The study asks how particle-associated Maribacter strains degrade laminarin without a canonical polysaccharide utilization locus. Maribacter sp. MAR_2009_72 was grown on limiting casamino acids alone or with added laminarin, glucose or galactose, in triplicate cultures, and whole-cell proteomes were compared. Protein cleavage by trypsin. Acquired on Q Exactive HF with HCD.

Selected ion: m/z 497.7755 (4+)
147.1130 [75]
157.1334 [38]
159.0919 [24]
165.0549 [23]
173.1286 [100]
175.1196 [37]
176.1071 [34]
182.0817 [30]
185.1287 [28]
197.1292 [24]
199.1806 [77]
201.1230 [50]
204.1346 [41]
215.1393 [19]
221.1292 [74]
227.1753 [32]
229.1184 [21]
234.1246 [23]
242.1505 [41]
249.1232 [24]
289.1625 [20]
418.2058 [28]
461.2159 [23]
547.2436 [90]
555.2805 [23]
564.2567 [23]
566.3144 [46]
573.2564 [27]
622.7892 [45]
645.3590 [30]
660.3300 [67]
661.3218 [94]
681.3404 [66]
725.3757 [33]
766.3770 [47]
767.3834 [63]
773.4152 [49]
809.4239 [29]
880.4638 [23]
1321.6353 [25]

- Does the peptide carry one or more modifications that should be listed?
  No, none to report.

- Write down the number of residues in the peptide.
  A total of 16 residues.

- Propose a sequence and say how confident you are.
  LQLALKPDWNKDMLFR (high, 99%)

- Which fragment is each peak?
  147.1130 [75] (?)
157.1334 [38] (?)
159.0919 [24] (Imm-W)
165.0549 [23] (?)
173.1286 [100] (?)
175.1196 [37] (y1)
176.1071 [34] (?)
182.0817 [30] (?)
185.1287 [28] (?)
197.1292 [24] (?)
199.1806 [77] (?)
201.1230 [50] (?)
204.1346 [41] (?)
215.1393 [19] (?)
221.1292 [74] (?)
227.1753 [32] (?)
229.1184 [21] (?)
234.1246 [23] (?)
242.1505 [41] (b2)
249.1232 [24] (?)
289.1625 [20] (?)
418.2058 [28] (?)
461.2159 [23] (?)
547.2436 [90] (?)
555.2805 [23] (y8 2+)
564.2567 [23] (?)
566.3144 [46] (y4)
573.2564 [27] (?)
622.7892 [45] (?)
645.3590 [30] (?)
660.3300 [67] (?)
661.3218 [94] (y10 2+)
681.3404 [66] (y5)
725.3757 [33] (y11 2+)
766.3770 [47] (?)
767.3834 [63] (?)
773.4152 [49] (?)
809.4239 [29] (y6)
880.4638 [23] (?)
1321.6353 [25] (y10)